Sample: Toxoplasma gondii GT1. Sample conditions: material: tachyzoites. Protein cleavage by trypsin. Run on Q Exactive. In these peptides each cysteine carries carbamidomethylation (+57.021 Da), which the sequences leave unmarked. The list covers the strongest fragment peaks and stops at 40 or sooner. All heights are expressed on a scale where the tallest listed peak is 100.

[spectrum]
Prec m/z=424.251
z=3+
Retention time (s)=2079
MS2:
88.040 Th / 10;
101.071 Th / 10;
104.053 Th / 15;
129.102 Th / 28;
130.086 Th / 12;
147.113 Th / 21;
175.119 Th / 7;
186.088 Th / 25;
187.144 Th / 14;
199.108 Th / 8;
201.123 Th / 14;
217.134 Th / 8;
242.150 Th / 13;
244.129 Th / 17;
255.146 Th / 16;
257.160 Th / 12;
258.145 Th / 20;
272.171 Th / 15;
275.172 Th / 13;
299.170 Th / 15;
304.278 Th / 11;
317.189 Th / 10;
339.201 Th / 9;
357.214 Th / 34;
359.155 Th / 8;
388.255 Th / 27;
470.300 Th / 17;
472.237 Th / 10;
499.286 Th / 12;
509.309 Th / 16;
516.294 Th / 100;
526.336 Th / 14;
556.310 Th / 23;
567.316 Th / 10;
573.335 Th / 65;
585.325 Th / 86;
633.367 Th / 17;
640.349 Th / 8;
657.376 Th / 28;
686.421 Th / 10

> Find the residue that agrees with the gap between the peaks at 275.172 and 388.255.
Gap of 113.083 observed, consistent with residue mass 113.084 for leucine or isoleucine (L/I).

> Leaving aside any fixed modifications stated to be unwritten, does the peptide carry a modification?
No modification to report.

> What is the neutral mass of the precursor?
Multiplying (m/z − 1.00728) by 3 gives a neutral mass of 1269.731 Da.

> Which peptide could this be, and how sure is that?
KDILDLGQLQK
Confidence: 99%

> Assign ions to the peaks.
147.113 = y1, 275.172 = y2, 388.255 = y3, 573.335 = y5, 686.421 = y6, 244.129 = b2, 357.214 = b3, 470.300 = b4, 585.325 = b5, 129.102 = y1-H2O, 130.086 = y1-NH3, 257.160 = y2-H2O, 258.145 = y2-NH3, 499.286 = y4-NH3, 556.310 = y5-NH3, 339.201 = b3-H2O, 567.316 = b5-H2O, 186.088 = internal GQ, 242.150 = internal QL, 299.170 = internal LGQ, 88.040 = imm. D, 101.071 = imm. Q

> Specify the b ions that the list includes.
b2, b3, b4 and b5.

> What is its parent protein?
phosphoenolpyruvate carboxykinase (ATP) (TGGT1_289650, A0A125YIU7), residues 136 to 146.